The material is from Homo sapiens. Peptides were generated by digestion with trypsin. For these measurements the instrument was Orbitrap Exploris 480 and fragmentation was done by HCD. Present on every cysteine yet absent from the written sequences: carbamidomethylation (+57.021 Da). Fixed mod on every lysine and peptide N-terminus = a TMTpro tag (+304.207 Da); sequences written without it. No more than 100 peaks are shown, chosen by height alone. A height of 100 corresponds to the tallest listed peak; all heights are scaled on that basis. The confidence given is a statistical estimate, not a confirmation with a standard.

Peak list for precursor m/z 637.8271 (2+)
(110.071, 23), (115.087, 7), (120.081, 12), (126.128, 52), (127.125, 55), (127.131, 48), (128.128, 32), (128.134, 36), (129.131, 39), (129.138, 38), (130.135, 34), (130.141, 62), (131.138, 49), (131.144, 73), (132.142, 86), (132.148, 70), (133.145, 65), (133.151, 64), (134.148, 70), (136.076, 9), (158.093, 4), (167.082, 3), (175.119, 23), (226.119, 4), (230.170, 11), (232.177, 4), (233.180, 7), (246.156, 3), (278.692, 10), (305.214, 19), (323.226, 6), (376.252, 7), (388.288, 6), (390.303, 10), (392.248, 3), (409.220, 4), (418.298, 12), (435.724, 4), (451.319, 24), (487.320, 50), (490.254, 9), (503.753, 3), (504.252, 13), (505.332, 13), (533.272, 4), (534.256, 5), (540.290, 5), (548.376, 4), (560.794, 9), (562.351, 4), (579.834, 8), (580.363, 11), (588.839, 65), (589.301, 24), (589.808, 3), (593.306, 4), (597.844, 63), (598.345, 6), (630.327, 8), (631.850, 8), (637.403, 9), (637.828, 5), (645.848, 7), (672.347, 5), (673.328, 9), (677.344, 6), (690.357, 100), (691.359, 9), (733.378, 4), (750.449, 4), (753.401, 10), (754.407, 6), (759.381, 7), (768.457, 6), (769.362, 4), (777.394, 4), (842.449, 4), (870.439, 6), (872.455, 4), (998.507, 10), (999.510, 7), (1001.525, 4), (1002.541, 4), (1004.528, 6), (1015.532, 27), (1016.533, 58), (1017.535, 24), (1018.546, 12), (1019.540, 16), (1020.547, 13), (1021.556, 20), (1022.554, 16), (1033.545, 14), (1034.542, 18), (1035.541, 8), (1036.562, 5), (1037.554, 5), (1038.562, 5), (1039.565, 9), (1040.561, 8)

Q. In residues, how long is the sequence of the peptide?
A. Its length is 8 residues.

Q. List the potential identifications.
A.
1) IS[+79.9663]PPSYAR (0.99)

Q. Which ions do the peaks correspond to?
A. 126.128 reporter ion; 127.125 reporter ion; 127.131 reporter ion; 128.128 reporter ion; 128.134 reporter ion; 129.131 reporter ion; 129.138 reporter ion; 130.135 reporter ion; 130.141 reporter ion; 131.138 reporter ion; 131.144 reporter ion; 132.142 reporter ion; 132.148 reporter ion; 133.145 reporter ion; 133.151 reporter ion; 134.148 reporter ion; 136.076 immonium Y; 158.093 y1-NH3; 175.119 y1; 246.156 y2; 305.214 intact tag; 390.303 a1; 409.220 y3; 418.298 b1; 487.320 b2-H3PO4; 588.839 precursor-H3PO4++; 593.306 y5; 637.828 precursor++; 672.347 y6-H2O; 673.328 y6-NH3; 690.357 y6; 691.359 y6 isotope; 759.381 y7-H3PO4; 768.457 b5-H3PO4

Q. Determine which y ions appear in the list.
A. y1, y2, y3, y5 and y6.

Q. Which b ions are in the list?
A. b1.

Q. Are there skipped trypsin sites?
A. None were missed.